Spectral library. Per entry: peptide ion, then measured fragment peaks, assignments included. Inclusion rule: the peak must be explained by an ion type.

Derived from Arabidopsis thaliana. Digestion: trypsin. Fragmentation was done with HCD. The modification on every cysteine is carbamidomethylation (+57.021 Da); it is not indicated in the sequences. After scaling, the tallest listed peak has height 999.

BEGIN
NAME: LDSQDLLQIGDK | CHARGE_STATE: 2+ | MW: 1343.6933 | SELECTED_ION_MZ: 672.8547
129.102 (438) "y(1)-H2O"
147.112 (648) "y(1)"
201.124 (660) "a(2)"
229.118 (999) "b(2)"
244.134 (224) "y(2)-H2O"
319.160 (884) "y(3)"
432.245 (846) "y(4)"
543.282 (580) "y(5)-NH3"
560.305 (610) "y(5)"
786.471 (485) "y(7)"
901.495 (933) "y(8)"
1116.584 (432) "y(10)"
1231.618 (494) "y(11)"
END
Conf.: confident, 99%

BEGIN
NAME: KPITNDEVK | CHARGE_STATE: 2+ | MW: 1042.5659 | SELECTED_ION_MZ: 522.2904
101.107 (102) "a(1)"
129.102 (796) "y(1)-H2O"
130.086 (299) "y(1)-NH3"
147.112 (572) "y(1)"
183.149 (370) "internal PI-CO"
211.143 (87) "internal PI"
226.155 (102) "b(2)"
246.181 (325) "y(2)"
339.238 (95) "b(3)"
357.216 (153) "y(3)-H2O"
375.227 (92) "y(3)"
458.244 (247) "y(8)++"
460.168 (185) "internal TNDE"
513.778 (142) "parent-NH3++"
541.262 (137) "internal PITND"
604.295 (141) "y(5)"
669.354 (173) "b(6)"
670.307 (166) "internal PITNDE"
705.341 (737) "y(6)"
798.398 (273) "b(7)"
818.426 (416) "y(7)"
897.468 (113) "b(8)"
915.478 (999) "y(8)"
END
Conf.: confident, 99%

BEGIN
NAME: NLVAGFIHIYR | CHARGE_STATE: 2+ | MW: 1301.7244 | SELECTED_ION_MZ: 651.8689
120.080 (247) "Imm-F"
136.075 (60) "Imm-Y"
175.119 (99) "y(1)"
200.139 (835) "a(2)"
228.134 (394) "b(2)"
327.204 (179) "b(3)"
488.773 (65) "y(8)++"
588.326 (127) "y(4)"
848.471 (107) "y(6)"
905.502 (518) "y(7)"
959.508 (106) "y(8)-NH3"
976.537 (999) "y(8)"
1075.603 (637) "y(9)"
END
Conf.: confident, 99%

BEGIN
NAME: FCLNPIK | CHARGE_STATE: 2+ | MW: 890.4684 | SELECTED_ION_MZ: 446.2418
120.080 (999) "Imm-F"
129.102 (112) "y(1)-H2O"
130.086 (123) "y(1)-NH3"
133.043 (29) "Imm-C(cam)"
147.112 (179) "y(1)"
183.149 (164) "internal PI-CO"
211.144 (73) "internal PI"
228.135 (85) "internal LN"
246.127 (56) "internal CL-CO"
260.195 (38) "y(2)"
274.122 (74) "internal CL"
280.112 (33) "a(2)"
308.107 (87) "b(2)"
325.187 (92) "internal LNP"
357.249 (319) "y(3)"
388.164 (88) "internal CLN"
454.266 (43) "y(4)-NH3"
471.294 (88) "y(4)"
485.220 (31) "internal CLNP"
535.232 (32) "b(4)"
584.378 (80) "y(5)"
744.406 (112) "y(6)"
END
Conf.: confident, 99%

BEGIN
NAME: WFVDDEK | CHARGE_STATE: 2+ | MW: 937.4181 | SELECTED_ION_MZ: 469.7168
102.055 (82) "Imm-E"
120.080 (271) "Imm-F"
129.102 (341) "y(1)-H2O"
130.086 (200) "y(1)-NH3"
147.112 (335) "y(1)"
159.091 (999) "Imm-W"
258.145 (545) "y(2)-H2O"
276.156 (324) "y(2)"
306.158 (141) "a(2)"
330.131 (65) "internal VDD"
360.104 (65) "internal DDE"
391.182 (197) "y(3)"
506.210 (224) "y(4)"
605.279 (286) "y(5)"
734.337 (41) "y(6)-H2O"
752.346 (218) "y(6)"
END
Conf.: confident, 99%

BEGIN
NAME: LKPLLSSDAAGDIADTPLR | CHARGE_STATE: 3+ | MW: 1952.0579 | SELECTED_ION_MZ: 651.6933
175.118 (149) "y(1)"
200.104 (98) "internal AAG"
368.231 (149) "y(3)-NH3"
385.254 (198) "y(3)"
486.304 (916) "y(4)"
601.333 (522) "y(5)"
613.323 (246) "internal PLLSSD"
672.368 (999) "y(6)"
785.462 (204) "y(7)"
900.476 (171) "y(8)"
925.544 (151) "b(9)"
957.496 (311) "y(9)"
1168.620 (388) "b(12)"
END
Conf.: confident, 99%